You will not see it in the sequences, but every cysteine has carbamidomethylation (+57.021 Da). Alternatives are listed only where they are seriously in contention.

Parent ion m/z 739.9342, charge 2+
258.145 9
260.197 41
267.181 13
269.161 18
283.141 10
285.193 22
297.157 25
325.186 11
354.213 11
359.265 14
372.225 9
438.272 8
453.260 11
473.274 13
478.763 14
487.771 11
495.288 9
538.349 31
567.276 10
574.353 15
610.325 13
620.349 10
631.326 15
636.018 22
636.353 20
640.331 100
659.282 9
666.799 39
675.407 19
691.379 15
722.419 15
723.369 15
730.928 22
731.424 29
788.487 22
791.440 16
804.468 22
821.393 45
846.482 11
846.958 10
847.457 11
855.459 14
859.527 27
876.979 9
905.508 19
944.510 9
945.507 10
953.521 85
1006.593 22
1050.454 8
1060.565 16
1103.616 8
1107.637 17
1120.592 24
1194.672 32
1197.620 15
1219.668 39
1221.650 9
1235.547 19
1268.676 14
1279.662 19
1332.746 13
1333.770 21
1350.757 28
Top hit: KGVSTFALTSQVLK, probability 0.99
Precursor mass error: +2.3 ppm
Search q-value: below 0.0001
Source protein: DUF262 domain-containing protein (MXAN_0599, Q1DEQ6)
Residues: 520-533
Taxon: Myxococcus xanthus
Measured neutral mass: 1477.854 Da
Order not fixed by the main ion series: G2-V3, S10-Q11
Assignments:
258.145 9 ?
260.197 41 y2
267.181 13 b3-H2O
269.161 18 ?
283.141 10 ?
285.193 22 b3
297.157 25 ?
325.186 11 ?
354.213 11 b4-H2O
359.265 14 y3
372.225 9 b4
438.272 8 ?
453.260 11 b9++
473.274 13 b5
478.763 14 ?
487.771 11 b10-H2O++
495.288 9 y9-NH3++
538.349 31 ?
567.276 10 ?
574.353 15 y5
610.325 13 ?
620.349 10 b6
631.326 15 ?
636.018 22 ?
636.353 20 ?
640.331 100 ?
659.282 9 ?
666.799 39 ?
675.407 19 y6
691.379 15 b7
722.419 15 ?
723.369 15 ?
730.928 22 prec-H2O++
731.424 29 prec-NH3++
788.487 22 y7
791.440 16 ?
804.468 22 b8
821.393 45 ?
846.482 11 ?
846.958 10 ?
847.457 11 ?
855.459 14 ?
859.527 27 y8
876.979 9 ?
905.508 19 b9
944.510 9 ?
945.507 10 ?
953.521 85 ?
1006.593 22 y9
1050.454 8 ?
1060.565 16 ?
1103.616 8 ?
1107.637 17 y10
1120.592 24 b11
1194.672 32 y11
1197.620 15 ?
1219.668 39 b12
1221.650 9 ?
1235.547 19 ?
1268.676 14 ?
1279.662 19 ?
1332.746 13 b13
1333.770 21 ?
1350.757 28 y13

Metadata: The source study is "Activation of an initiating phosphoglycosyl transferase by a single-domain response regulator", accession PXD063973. Material from Myxococcus xanthus DK 1622 was analysed. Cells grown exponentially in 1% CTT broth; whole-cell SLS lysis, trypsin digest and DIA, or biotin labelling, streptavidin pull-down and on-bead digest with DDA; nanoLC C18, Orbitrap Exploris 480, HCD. Recorded for this sample: strain: DK1622 background; material: cells. Enzyme: trypsin. Mass spectrometer Orbitrap Exploris 480, fragmentation HCD.